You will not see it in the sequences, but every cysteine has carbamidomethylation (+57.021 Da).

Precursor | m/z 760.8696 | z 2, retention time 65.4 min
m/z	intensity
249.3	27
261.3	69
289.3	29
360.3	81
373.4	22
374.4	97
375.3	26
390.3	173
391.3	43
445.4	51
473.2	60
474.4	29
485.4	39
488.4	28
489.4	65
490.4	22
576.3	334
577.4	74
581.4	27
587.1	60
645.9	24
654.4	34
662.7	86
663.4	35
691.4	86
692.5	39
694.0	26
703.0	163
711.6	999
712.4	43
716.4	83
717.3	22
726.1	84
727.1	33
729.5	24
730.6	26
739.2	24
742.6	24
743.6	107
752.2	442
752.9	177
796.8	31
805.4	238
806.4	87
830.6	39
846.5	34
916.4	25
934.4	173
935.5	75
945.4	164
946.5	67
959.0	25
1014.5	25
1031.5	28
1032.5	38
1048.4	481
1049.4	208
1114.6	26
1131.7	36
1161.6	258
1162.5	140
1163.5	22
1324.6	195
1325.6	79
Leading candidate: VPYLNENDSVTNR (confidence 99%)
PTMs: none
Theoretical neutral mass: 1519.7267 Da
Error: -1.3 ppm
Matched intensity: 79%
Backbone bonds with an ion: 11 of 12
Measured neutral mass: 1519.725 Da
Residues whose order the peaks leave open: N12-R13
Fragment ions: y(12)++ = 711.6 | y(9) = 1048.4 | parent-H2O++ = 752.2 | y(5) = 576.3 | y(10) = 1161.6 | y(7) = 805.4 | y(9) isotope = 1049.4 | y(11) = 1324.6 | y(8) = 934.4 | y(3) = 390.3 | b(8) = 945.4 | y(10) isotope = 1162.5 | y(7) isotope = 806.4 | y(6) = 691.4 | y(11)++ = 662.7 | b(6) = 716.4 | b(3) = 360.3 | y(11) isotope = 1325.6 | y(8) isotope = 935.5 | y(5) isotope = 577.4 | b(8) isotope = 946.5 | y(4) = 489.4 | b(4) = 473.2 | a(4) = 445.4 | y(3) isotope = 391.3 | y(6) isotope = 692.5 | b(9) = 1032.5 | b(10) = 1131.7 | y(2) = 289.3 | y(9)-NH3 = 1031.5 | y(10)++ = 581.4 | b(10)-NH3 = 1114.6 | b(9)-H2O = 1014.5 | y(8)-H2O = 916.4 | b(6) isotope = 717.3 | y(4) isotope = 490.4

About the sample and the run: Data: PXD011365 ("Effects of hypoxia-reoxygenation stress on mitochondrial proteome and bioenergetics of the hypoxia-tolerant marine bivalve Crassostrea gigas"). Species of origin: Magallana gigas. Sample conditions: material: gill mitochondria; extract: phosphoprotein-enriched mitochondrial proteins. Digestion was done with trypsin. The technique used to fragment the peptides was CID. Expect fragment mass errors of up to 0.5 m/z.